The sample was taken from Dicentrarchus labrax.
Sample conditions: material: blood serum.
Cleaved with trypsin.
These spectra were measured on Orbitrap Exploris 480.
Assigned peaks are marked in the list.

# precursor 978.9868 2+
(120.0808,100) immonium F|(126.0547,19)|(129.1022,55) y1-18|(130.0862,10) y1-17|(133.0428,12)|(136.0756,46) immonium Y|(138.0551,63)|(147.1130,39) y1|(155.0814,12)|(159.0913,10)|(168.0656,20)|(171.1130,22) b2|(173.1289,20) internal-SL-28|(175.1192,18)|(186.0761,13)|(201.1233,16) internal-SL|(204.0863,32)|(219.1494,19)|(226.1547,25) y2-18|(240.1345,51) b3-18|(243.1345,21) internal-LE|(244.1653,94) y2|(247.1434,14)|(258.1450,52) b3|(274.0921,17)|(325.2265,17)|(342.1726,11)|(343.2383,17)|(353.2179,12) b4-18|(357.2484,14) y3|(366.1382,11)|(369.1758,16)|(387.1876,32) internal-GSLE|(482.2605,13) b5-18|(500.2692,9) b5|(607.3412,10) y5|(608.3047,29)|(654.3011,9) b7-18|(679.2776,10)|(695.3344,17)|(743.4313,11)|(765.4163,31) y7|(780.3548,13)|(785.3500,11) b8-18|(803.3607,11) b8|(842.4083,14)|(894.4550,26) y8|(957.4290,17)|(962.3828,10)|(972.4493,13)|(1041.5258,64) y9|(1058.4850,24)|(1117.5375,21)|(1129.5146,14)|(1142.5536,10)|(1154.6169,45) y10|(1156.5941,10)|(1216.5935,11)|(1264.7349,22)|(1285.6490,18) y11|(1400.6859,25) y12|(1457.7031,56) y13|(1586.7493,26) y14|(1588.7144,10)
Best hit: IGSLEGN[Deamidated]MIFEGTSYLPK [0.99]
PTMs: deamidation on N7
Molecular formula: C88H137N19O29S
Theoretical neutral mass: 1955.9550 Da
Precursor mass error: +2.1 ppm
Bonds covered: 14 of 17
From protein: Vitellogenin domain-containing protein (apobb.1, A0A8C4GX89)
Species: Dicentrarchus labrax
Neutral mass: 1955.959 Da